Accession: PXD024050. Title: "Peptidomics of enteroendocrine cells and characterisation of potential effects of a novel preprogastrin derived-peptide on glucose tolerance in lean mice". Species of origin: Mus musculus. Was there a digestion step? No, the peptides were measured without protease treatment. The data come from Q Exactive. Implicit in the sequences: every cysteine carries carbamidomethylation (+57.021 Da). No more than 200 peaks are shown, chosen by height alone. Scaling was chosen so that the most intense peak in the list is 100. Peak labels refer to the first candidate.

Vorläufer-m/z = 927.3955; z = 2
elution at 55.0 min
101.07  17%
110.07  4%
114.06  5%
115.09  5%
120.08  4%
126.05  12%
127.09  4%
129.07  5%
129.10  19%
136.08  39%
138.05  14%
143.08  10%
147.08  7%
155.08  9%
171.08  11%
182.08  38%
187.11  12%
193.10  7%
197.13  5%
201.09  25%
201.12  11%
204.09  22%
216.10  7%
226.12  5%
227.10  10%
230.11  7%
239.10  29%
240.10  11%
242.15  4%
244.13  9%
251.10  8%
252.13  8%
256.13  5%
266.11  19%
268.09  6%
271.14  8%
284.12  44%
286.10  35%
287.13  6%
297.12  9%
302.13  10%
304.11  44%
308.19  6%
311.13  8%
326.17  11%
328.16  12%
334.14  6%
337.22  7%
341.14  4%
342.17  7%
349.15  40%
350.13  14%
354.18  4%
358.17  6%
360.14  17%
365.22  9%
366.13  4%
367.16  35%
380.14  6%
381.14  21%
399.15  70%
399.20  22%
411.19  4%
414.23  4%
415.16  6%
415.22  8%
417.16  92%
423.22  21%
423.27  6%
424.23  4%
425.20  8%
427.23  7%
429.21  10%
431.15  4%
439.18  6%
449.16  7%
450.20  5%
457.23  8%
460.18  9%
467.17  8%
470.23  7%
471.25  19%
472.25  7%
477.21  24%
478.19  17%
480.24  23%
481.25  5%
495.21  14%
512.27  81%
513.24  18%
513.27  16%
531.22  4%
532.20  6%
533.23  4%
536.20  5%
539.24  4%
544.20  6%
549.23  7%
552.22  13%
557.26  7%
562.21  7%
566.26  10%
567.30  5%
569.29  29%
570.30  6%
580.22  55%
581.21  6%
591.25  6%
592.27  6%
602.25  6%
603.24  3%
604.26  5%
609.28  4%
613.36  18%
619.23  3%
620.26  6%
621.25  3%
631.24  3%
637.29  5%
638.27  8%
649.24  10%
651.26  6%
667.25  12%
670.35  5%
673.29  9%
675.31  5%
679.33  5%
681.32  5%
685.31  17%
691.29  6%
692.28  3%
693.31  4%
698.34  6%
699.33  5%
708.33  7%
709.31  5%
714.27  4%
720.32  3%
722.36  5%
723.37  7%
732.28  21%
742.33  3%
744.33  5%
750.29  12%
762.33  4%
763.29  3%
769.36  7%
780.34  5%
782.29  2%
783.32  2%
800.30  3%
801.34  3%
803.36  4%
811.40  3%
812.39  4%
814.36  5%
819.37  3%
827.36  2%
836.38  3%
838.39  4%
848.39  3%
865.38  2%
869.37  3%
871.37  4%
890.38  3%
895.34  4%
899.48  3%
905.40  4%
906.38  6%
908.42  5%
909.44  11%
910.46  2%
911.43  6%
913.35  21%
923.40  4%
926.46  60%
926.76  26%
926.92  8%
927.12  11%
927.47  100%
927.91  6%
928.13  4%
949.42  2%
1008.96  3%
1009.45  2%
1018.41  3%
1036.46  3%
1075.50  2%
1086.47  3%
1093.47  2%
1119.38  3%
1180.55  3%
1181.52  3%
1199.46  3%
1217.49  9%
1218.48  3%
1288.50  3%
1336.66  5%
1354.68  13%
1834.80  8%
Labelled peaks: 182.08 [y1], 239.10 [y2], 367.16 [y3], 495.21 [y4], 566.26 [y5], 637.29 [y6], 708.33 [y7], 836.38 [y8], 1086.47 [y10], 114.06 [b1], 201.09 [b2], 302.13 [b3], 417.16 [b4], 580.22 [b5], 1217.49 [b11], 349.15 [y3-H2O], 350.13 [y3-NH3], 477.21 [y4-H2O], 478.19 [y4-NH3], 549.23 [y5-NH3], 620.26 [y6-NH3], 691.29 [y7-NH3], 819.37 [y8-NH3], 905.40 [y9-H2O], 906.38 [y9-NH3], 284.12 [b3-H2O], 399.15 [b4-H2O], 562.21 [b5-H2O], 649.24 [b6-H2O], 750.29 [b7-H2O], 913.35 [b8-H2O], 271.14 [internal-QAA], 286.10 [internal-STD-H2O], 287.13 [internal-SQA], 304.11 [internal-STD], 328.16 [internal-AQQ], 342.17 [internal-QAAA], 358.17 [internal-SQAA], 366.13 [internal-DYS], 380.14 [internal-TDY], 399.20 [internal-AAQQ], 450.20 [internal-YSQA], 467.17 [internal-STDY], 101.07 [immonium Q], 136.08 [immonium Y]
Assignment: (ac)-ASTDYSTYSQAAAQQGY
Conf.: 99%
Alternatives: nothing close
Modifications: acetylation on the N-terminus | Chemical formula: C79H112N20O32 | Monoisotopic mass: 1852.7752 Da | Precursor error: +0.7 ppm | Bond coverage: 14 of 16 | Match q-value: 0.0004 | Protein match: RNA-binding protein EWS (Ewsr1, Q61545) | Location: 2-18 | Organism: Mus musculus